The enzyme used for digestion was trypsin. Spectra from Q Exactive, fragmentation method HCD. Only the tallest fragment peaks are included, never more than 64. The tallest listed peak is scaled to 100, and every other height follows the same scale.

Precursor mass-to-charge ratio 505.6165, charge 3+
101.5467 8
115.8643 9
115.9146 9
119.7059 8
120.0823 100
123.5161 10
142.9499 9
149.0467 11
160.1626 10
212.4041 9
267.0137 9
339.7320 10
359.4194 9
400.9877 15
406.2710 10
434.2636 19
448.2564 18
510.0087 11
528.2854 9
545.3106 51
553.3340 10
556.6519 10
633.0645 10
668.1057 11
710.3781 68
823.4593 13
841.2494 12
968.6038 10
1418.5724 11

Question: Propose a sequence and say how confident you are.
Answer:
#1 [TMT6plex]-GFFELFPSVSR - 99%

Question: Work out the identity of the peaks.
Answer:
immonium F 120.0823
a2 406.2710
b2 434.2636
y4 448.2564
y5-NH3 528.2854
y5 545.3106
a3 553.3340
b4 710.3781
b5 823.4593

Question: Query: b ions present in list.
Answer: b2, b4 and b5.

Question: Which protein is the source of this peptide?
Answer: Aspartyl aminopeptidase (Dnpep, Q9Z2W0, Mus musculus), residues 458 to 468; the same sequence is also encoded elsewhere (other genes: 1).

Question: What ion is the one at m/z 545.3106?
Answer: m/z 545.3106 is assigned as y5, that is, the last 5 residues (PSVSR), charge 1+.

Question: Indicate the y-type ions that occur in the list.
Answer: y4 and y5.